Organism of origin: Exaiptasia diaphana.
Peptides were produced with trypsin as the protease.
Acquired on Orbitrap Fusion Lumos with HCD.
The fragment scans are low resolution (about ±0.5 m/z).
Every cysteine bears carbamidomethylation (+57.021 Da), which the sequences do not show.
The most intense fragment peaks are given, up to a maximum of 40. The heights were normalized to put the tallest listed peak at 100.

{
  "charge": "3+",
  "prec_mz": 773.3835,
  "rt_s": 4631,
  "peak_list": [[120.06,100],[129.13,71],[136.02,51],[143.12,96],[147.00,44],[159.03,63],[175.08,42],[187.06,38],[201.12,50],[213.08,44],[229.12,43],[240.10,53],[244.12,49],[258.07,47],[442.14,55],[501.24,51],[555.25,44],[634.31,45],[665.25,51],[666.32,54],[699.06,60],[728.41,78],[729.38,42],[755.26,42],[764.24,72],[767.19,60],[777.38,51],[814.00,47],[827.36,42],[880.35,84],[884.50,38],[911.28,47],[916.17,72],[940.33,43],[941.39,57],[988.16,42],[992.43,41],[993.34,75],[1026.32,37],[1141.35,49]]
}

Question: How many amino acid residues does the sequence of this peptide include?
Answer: Number of residues: 22.

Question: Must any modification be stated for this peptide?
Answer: Yes, record acetylation on the N-terminus and oxidation on M7.

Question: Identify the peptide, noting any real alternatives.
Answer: [Acetyl]-ADDGSGM[Oxidation]TEEAQKLVNIGVGLR (firm)

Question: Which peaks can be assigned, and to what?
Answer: 728.41 (y7+); 916.17 (y17++); 699.06 (y13++); 501.24 (y5+); 201.12 (a2+); 814.00 (y15++); 634.31 (y12++); 229.12 (b2+); 988.16 (y19++); 175.08 (y1+); 729.38 (y7+ M+1); 827.36 (y8+)